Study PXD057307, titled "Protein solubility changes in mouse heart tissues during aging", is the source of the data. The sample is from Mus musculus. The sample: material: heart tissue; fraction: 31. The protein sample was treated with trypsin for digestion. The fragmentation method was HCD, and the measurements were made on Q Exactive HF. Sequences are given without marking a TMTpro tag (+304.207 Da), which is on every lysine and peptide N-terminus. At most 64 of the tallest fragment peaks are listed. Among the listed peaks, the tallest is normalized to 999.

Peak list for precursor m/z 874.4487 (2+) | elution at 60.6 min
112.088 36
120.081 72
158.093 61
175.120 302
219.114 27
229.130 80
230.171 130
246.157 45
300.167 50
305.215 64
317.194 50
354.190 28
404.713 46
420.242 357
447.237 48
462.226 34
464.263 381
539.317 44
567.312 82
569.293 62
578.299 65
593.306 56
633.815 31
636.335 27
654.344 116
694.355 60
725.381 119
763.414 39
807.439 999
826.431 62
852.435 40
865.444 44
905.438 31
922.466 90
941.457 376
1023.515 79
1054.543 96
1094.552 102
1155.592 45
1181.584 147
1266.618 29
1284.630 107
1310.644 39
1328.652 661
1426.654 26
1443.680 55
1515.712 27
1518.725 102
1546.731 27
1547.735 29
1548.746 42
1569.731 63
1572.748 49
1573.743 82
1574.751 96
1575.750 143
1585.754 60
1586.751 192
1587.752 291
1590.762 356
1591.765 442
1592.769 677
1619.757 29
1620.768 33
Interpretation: DFSATDLTEFAAR (prob. 99%)
Modifications: only the fixed ones; Molecular formula: C71[13C]7H119N17[15N]2O26; Monoisotopic mass: 1746.8749 Da; Precursor mass error: +4.5 ppm; Bonds covered: 12 of 12; Protein match: 3-ketoacyl-CoA thiolase, mitochondrial (Acaa2, Q8BWT1); Order taken from the database: none
Identified fragments:
112.088 36 immonium R-NH3
120.081 72 immonium F
158.093 61 y1-NH3
175.120 302 y1
219.114 27 internal FA
229.130 80 y2-NH3
230.171 130 unassigned
246.157 45 y2
300.167 50 y3-NH3
305.215 64 intact tag
317.194 50 y3
354.190 28 unassigned
404.713 46 unassigned
420.242 357 b1
447.237 48 y4-NH3
462.226 34 unassigned
464.263 381 y4
539.317 44 a2
567.312 82 b2
569.293 62 unassigned
578.299 65 unassigned
593.306 56 y5
633.815 31 unassigned
636.335 27 b3-H2O
654.344 116 b3
694.355 60 y6
725.381 119 b4
763.414 39 unassigned
807.439 999 y7
826.431 62 b5
852.435 40 unassigned
865.444 44 parent-H2O++
905.438 31 y8-NH3
922.466 90 y8
941.457 376 b6
1023.515 79 y9
1054.543 96 b7
1094.552 102 y10
1155.592 45 b8
1181.584 147 y11
1266.618 29 b9-H2O
1284.630 107 b9
1310.644 39 y12-H2O
1328.652 661 y12
1426.654 26 unassigned
1443.680 55 unassigned
1515.712 27 unassigned
1518.725 102 unassigned
1546.731 27 unassigned
1547.735 29 unassigned
1548.746 42 unassigned
1569.731 63 unassigned
1572.748 49 unassigned
1573.743 82 unassigned
1574.751 96 unassigned
1575.750 143 unassigned
1585.754 60 unassigned
1586.751 192 unassigned
1587.752 291 unassigned
1590.762 356 unassigned
1591.765 442 unassigned
1592.769 677 unassigned
1619.757 29 unassigned
1620.768 33 unassigned